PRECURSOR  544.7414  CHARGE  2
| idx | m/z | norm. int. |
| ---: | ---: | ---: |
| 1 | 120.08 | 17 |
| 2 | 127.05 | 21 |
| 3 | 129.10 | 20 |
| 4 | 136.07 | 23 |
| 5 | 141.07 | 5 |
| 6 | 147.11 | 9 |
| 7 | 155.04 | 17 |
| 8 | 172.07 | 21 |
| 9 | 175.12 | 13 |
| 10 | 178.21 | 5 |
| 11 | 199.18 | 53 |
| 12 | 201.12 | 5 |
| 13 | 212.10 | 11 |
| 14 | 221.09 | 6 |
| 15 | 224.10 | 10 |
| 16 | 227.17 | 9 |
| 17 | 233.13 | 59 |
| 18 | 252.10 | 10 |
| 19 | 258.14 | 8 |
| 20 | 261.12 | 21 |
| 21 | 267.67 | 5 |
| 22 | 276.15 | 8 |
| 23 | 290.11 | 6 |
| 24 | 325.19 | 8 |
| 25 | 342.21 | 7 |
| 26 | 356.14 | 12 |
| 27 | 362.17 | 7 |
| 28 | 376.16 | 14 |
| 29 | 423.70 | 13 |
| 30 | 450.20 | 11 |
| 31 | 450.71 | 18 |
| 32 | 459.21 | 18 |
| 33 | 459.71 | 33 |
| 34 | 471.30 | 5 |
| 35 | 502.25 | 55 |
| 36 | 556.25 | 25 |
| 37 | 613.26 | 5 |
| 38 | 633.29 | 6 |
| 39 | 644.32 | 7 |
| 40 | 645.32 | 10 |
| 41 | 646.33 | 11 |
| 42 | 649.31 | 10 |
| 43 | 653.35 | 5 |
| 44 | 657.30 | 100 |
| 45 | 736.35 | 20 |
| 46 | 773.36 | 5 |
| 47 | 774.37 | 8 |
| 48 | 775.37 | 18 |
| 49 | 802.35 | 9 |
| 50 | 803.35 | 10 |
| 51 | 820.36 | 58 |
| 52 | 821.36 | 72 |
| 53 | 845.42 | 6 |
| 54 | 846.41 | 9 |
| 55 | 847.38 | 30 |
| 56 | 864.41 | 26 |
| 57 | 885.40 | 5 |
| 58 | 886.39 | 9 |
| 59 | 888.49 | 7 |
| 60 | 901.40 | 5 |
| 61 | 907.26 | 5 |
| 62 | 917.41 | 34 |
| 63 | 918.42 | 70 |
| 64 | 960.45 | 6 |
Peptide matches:
1. GNPYTYW(diox)R (probable)
Molecular formula: C50H65N13O15; Monoisotopic mass: 1087.4723 Da; Bonds covered: 5 of 7; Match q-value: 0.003; From protein: TonB-dependent receptor (Fjoh_1260, A5FKG9); Location: 603-610; Precursor neutral mass: 1087.468 Da
Peaks accounted for: 136.07 = immonium Y, 155.04 = b2-NH3, 172.07 = b2, 175.12 = y1, 252.10 = b3-NH3, 362.17 = internal PYT, 376.16 = y2-NH3, 450.20 = y6-H2O++, 459.21 = y6++, 556.25 = y3, 657.30 = y4, 802.35 = y5-H2O, 820.36 = y5, 917.41 = y6

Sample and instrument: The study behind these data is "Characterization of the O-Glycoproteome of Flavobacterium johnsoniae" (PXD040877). The origin of the sample is Flavobacterium johnsoniae UW101. Experimental condition: strain: UW101; extract: SDS-PAGE gel bands, trypsin digest. The peptides result from digestion with trypsin. Mass spectrometer used: Orbitrap Fusion Lumos.